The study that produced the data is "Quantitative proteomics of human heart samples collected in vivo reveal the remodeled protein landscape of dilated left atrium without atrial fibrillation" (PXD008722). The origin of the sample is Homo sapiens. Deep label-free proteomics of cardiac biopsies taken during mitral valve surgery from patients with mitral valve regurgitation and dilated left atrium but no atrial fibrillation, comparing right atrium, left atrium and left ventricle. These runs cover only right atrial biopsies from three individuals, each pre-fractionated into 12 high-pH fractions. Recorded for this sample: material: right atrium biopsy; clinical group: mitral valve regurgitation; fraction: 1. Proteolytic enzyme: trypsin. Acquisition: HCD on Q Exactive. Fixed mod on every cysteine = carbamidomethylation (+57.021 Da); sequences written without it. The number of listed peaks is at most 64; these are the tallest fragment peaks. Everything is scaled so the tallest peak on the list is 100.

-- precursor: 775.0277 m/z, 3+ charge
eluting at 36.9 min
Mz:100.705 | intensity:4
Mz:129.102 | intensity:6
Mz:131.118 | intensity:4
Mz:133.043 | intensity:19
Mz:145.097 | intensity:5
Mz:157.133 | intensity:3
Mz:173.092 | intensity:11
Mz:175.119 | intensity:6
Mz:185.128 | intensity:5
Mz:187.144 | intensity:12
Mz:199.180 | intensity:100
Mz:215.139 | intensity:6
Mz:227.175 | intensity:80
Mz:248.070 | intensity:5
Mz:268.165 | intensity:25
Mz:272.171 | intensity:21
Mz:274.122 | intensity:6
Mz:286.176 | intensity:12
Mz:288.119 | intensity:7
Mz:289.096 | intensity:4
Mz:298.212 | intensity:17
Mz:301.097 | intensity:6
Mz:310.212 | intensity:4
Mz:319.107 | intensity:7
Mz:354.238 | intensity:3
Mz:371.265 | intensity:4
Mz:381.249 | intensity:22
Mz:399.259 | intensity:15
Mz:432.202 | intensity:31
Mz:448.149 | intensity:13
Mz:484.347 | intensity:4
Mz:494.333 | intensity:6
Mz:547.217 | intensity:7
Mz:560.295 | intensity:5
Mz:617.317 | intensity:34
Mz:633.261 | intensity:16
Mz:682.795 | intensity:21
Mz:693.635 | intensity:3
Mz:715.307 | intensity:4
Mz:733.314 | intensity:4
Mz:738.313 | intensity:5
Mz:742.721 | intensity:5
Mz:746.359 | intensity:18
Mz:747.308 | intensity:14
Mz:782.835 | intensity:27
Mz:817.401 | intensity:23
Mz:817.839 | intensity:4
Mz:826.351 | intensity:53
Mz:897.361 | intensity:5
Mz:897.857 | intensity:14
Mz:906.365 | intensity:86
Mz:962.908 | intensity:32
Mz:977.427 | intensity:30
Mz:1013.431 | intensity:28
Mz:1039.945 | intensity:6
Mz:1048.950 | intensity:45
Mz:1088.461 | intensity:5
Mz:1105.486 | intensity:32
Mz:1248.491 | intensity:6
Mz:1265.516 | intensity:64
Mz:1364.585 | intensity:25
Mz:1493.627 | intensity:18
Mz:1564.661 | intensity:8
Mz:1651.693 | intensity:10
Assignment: LLATLCSAEVCQCAEGKCPR, high, 99%
Modifications: only the fixed ones; Elemental formula: C93H159N29O32S4; Calculated mass: 2322.0589 Da; Mass error: +1.0 ppm; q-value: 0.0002; Observed mass: 2322.061 Da
Identified fragments: a2 (199.180), y15²⁺ (906.365), b2 (227.175), y10 (1265.516), y14²⁺ (826.351), y18²⁺ (1048.950), y5 (617.317), y16²⁺ (962.908), y9 (1105.486), y3 (432.202), y8 (977.427), y17²⁺ (1013.431), y13²⁺ (782.835), LAT-H2O internal (268.165), y11 (1364.585), y7 (817.401), b4-H2O (381.249), y11²⁺ (682.795), y2 (272.171), C(cam) immonium (133.043), y12 (1493.627), y6 (746.359), b3 (298.212), y10²⁺ (633.261), b4 (399.259), y15-NH3²⁺ (897.857), CSAE internal (448.149), TL-CO internal (187.144), LAT internal (286.176), AT internal (173.092), y14 (1651.693), y13 (1564.661), CSA internal (319.107), SAE internal (288.119), LC internal (274.122), TL internal (215.139), b5-H2O (494.333), y10-NH3 (1248.491), y18-H2O²⁺ (1039.945), CSA-H2O internal (301.097), y1 (175.119), y9-NH3 (1088.461), CS internal (248.070), y15-H2O²⁺ (897.361), y12-H2O²⁺ (738.313), y4 (560.295), AT-CO internal (145.097), LA internal (185.128), CQ internal (289.096), y14-NH3²⁺ (817.839), a4 (371.265), LA-CO internal (157.133)